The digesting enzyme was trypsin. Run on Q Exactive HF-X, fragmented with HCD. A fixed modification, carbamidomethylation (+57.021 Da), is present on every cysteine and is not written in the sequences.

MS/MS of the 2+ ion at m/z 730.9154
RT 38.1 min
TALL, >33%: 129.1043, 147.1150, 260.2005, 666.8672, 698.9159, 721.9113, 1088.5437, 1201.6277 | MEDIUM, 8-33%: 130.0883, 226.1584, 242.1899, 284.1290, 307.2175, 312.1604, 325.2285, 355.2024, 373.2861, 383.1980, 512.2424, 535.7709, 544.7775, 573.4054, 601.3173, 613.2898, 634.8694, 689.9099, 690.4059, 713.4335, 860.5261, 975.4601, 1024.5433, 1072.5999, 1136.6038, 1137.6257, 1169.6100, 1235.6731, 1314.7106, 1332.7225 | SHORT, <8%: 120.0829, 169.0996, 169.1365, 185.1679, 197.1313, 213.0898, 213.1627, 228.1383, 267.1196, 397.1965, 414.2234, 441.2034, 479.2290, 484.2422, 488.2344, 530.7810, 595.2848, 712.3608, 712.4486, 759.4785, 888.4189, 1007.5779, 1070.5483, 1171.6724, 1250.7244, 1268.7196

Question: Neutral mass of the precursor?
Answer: 1459.816 Da, from (m/z − 1.00728) × 2.

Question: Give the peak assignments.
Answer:
| m/z | ion |
|---|---|
| 147.1150 | y1 |
| 260.2005 | y2 |
| 373.2861 | y3 |
| 573.4054 | y5 |
| 759.4785 | y7 |
| 860.5261 | y8 |
| 1136.6038 | y10 |
| 1235.6731 | y11 |
| 1332.7225 | y12 |
| 666.8672 | y12^2 |
| 226.1584 | b2 |
| 325.2285 | b3 |
| 888.4189 | b8 |
| 975.4601 | b9 |
| 488.2344 | b9^2 |
| 1088.5437 | b10 |
| 544.7775 | b10^2 |
| 1201.6277 | b11 |
| 601.3173 | b11^2 |
| 1314.7106 | b12 |
| 129.1043 | y1-18 |
| 130.0883 | y1-17 |
| 242.1899 | y2-18 |
| 1072.5999 | y10-64 |
| 1171.6724 | y11-64 |
| 1268.7196 | y12-64 |
| 634.8694 | y12-64^2 |
| 307.2175 | b3-18 |
| 479.2290 | b9-18^2 |
| 1024.5433 | b10-64 |
| 535.7709 | b10-18^2 |
| 1137.6257 | b11-64 |
| 1250.7244 | b12-64 |
| 698.9159 | parent-64^2 |
| 721.9113 | parent-18^2 |
| 169.1365 | int PV-28 |
| 197.1313 | int PV |

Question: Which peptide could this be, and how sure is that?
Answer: KPVEM(ox)TGESLIIK
Posterior probability: 99%

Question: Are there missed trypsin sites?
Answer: Missed cleavages: none.

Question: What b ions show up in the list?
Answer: b2, b3, b8, b9, b10, b11 and b12.

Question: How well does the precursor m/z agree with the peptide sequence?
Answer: The computed m/z is 730.9051; the error is therefore +14.1 ppm.

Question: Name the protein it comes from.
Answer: 2,3-bisphosphoglycerate-independent phosphoglycerate mutase (pgm, A0A2X0R8V4, Brochothrix thermosphacta), residues 497 to 509 (other genes whose proteins hold it: 1).